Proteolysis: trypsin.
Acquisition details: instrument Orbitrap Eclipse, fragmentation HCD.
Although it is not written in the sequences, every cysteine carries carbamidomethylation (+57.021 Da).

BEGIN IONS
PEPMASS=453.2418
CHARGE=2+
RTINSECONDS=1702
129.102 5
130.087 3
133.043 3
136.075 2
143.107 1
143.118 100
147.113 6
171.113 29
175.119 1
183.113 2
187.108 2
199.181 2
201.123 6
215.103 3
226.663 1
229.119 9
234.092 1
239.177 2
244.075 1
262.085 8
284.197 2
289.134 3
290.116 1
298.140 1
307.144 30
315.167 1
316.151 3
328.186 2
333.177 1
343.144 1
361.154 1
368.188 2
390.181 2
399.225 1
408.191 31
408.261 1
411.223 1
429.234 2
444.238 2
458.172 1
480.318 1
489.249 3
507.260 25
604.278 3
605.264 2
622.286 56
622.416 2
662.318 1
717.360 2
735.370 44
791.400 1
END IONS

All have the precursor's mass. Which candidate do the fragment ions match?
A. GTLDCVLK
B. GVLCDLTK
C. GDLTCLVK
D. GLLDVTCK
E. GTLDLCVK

D
Matches (b and y ions) = 1 for A, 1 for B, 1 for C, 10 for D and 1 for E.

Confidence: 0.99
Explained peaks:
| m/z | ion |
|---|---|
| 147.113 | y1+ |
| 307.144 | y2+ |
| 408.191 | y3+ |
| 507.260 | y4+ |
| 622.286 | y5+ |
| 735.370 | y6+ |
| 368.188 | y6++ |
| 171.113 | b2+ |
| 284.197 | b3+ |
| 399.225 | b4+ |
| 129.102 | y1-H2O+ |
| 130.087 | y1-NH3+ |
| 289.134 | y2-H2O+ |
| 290.116 | y2-NH3+ |
| 390.181 | y3-H2O+ |
| 489.249 | y4-H2O+ |
| 604.278 | y5-H2O+ |
| 605.264 | y5-NH3+ |
| 717.360 | y6-H2O+ |
| 143.118 | a2+ |
| 444.238 | precursor-H2O++ |
| 183.113 | VT-H2O internal |
| 187.108 | DV-CO internal |
| 201.123 | VT internal |
| 215.103 | DV internal |
| 229.119 | LD internal |
| 234.092 | TC-CO internal |
| 244.075 | TC-H2O internal |
| 262.085 | TC internal |
| 298.140 | DVT-H2O internal |
| 316.151 | DVT internal |
| 328.186 | LDV internal |
| 343.144 | VTC-H2O internal |
| 361.154 | VTC internal |
| 429.234 | LDVT internal |
| 133.043 | immonium C(cam) |